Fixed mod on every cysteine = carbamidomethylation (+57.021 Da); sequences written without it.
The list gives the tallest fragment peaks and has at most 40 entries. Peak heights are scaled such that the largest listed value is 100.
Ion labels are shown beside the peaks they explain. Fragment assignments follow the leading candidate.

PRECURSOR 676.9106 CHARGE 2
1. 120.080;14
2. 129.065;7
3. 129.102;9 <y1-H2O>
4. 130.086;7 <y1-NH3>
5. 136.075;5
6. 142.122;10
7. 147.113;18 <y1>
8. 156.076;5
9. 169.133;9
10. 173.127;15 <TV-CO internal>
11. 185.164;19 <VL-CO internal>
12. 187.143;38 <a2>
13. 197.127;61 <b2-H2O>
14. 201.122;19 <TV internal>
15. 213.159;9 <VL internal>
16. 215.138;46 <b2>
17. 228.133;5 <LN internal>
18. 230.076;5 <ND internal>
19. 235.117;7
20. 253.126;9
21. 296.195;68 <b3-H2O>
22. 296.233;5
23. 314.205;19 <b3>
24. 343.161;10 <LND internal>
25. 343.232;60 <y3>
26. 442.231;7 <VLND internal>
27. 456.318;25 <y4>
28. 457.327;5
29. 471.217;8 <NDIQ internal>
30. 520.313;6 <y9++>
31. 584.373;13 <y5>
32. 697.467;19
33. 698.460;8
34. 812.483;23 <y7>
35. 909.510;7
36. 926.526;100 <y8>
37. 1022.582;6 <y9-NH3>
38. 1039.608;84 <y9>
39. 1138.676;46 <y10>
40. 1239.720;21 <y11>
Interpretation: ITVLNDIQLPVK (confident)
Modified residues: none
Monoisotopic mass: 1351.8075 Da
Error: -0.6 ppm
Source protein: Protein HIRA (hira-1, Q09589)
Protein positions: 169-180
Species: Caenorhabditis elegans
Measured neutral mass: 1351.807 Da

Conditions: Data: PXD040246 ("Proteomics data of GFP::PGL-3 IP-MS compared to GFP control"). Sample species: Caenorhabditis elegans. Embryo extracts incubated with GFP-Trap beads, washed, boiled in SDS buffer, SDS-PAGE and in-gel digestion; nanoLC (C18, 73-min gradient) on Orbitrap Exploris 480 with FAIMS Pro (CV -45/-65), DDA, label-free quantification. Experimental condition: material: embryos; treatment: heat stress (26 °C); extract: GFP-Trap immunoprecipitation. The protein sample was treated with trypsin for digestion. MS2 spectra: HCD, acquired on Orbitrap Exploris 480.